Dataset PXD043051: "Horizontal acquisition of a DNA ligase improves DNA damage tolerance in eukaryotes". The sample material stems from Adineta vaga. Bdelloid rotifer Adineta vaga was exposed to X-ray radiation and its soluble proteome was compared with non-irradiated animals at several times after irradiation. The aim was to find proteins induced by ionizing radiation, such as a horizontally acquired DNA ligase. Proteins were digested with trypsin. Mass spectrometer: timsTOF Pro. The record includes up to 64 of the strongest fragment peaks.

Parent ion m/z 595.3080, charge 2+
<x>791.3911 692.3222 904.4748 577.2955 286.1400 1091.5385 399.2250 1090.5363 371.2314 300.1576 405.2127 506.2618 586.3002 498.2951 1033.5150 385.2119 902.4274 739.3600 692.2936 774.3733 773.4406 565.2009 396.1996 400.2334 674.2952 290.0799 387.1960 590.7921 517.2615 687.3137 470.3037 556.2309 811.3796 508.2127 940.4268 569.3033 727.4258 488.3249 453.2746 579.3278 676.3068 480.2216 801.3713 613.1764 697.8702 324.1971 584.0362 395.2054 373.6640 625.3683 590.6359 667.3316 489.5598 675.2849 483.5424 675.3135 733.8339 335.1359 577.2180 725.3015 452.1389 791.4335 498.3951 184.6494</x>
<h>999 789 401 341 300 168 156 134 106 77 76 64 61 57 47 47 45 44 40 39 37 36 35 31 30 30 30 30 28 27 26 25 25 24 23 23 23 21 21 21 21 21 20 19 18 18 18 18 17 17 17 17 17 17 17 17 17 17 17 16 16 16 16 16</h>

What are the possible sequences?
VGEIVDATTER
Confidence: 0.99

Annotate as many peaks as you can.
y3 +TER at 405.2127; y4 +T at 506.2618; y5 +A at 577.2955; y6 +D at 692.3222; y7 +V at 791.3911; y7^2 at 396.1996; y8 +I at 904.4748; y9 +E at 1033.5150; y9^2 at 517.2615; y10 +G at 1090.5363; b3 +VGE at 286.1400; b4 +I at 399.2250; b5 +V at 498.2951; y3-H2O at 387.1960; a4 at 371.2314; prec-H2O^2 at 586.3002; internal GEI at 300.1576; y10 iso1 at 1091.5385

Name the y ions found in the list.
y3, y4, y5, y6, y7, y8, y9 and y10.

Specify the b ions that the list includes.
b3, b4 and b5.

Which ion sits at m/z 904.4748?
The ion at m/z 904.4748 is y8, corresponding to the last 8 residues (IVDATTER), charge 1+.